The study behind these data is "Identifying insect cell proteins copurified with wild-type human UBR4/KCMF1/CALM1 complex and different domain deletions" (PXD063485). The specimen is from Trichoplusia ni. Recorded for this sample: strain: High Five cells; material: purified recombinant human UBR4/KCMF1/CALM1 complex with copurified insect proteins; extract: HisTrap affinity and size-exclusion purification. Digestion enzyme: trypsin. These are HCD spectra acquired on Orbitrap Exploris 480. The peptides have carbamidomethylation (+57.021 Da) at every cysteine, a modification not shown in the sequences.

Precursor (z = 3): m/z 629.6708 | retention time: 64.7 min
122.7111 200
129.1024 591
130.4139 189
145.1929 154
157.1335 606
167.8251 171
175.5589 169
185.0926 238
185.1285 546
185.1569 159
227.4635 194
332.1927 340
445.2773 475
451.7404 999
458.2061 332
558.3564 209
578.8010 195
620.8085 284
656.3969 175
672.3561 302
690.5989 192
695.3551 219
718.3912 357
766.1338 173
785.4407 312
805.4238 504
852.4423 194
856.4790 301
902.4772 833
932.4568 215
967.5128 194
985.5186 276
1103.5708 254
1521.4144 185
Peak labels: 332.1927 -> y3+ +NAK, 445.2773 -> y4+ +I, 558.3564 -> y5+ +I, 718.3912 -> y6+ +C, 805.4238 -> y7+ +S, 902.4772 -> y8+ +P, 451.7404 -> y8++, 185.1285 -> b2+ +LA, 656.3969 -> b6+, 785.4407 -> b7+ +E, 856.4790 -> b8+ +A, 985.5186 -> b9+ +E, 129.1024 -> y1-H2O+, 967.5128 -> b9-H2O+, 157.1335 -> a2+, 185.0926 -> internal-PS, 458.2061 -> internal-PSCI
Top candidate: LAETKLEAEPSCIINAK
Estimated confidence: confident, 99%
Next best: none
Modified residues: only the fixed ones | Chemical formula: C81H139N21O28S | Calculated monoisotopic mass: 1885.9819 Da | Matched intensity: 68% | Bonds covered: 10 of 16 | Protein: Uncharacterized protein LOC113503913 isoform X1 (LOC113503913, A0A7E5WM65) | Position in protein: 412-428 | Taxon: Trichoplusia ni | Precursor neutral mass: 1885.991 Da